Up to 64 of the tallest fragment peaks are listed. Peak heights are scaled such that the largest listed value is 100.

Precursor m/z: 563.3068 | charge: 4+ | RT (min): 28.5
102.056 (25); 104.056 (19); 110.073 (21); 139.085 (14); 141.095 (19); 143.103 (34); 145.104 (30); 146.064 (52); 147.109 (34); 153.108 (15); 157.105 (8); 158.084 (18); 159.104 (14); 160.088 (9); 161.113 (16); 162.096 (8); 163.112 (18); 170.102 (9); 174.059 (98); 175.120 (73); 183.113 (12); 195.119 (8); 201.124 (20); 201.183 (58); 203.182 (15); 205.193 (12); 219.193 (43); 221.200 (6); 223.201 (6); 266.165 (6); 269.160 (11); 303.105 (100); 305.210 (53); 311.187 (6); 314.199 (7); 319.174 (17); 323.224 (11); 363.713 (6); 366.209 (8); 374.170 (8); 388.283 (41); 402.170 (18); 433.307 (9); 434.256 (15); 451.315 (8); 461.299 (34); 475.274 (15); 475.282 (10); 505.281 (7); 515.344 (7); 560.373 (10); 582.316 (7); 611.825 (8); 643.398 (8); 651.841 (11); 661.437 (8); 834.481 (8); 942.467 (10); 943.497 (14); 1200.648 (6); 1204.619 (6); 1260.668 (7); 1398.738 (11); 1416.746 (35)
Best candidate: [+42.0106]-MEVK[+304.2054]PPPGRPQPDSGRR
Est. probability: 0.90
PTMs: acetylation on the N-terminus and an iTRAQ 8-plex tag on K4; Elemental formula: C89[13C]7H160N31[15N]O28S; Error: -1.1 ppm; Backbone bonds with an ion: 7 of 16; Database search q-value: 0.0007; Neutral mass: 2249.198 Da
Ions assigned:
y1 175.120
y4 475.274
y11(2+) 611.825
y13 1416.746
b1 174.059
b2 303.105
b3 402.170
b4 834.481
y2-NH3 314.199
y11-H2O 1204.619
y12-NH3(2+) 651.841
y13-H2O 1398.738
a1 146.064
a3 374.170
imm(E) 102.056

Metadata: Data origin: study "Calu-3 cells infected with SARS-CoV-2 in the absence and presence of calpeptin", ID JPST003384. Species of origin: Homo sapiens. The sample: strain: Calu-3; material: cells. Digestion of the proteins employed trypsin. For these measurements the instrument was TripleTOF 5600.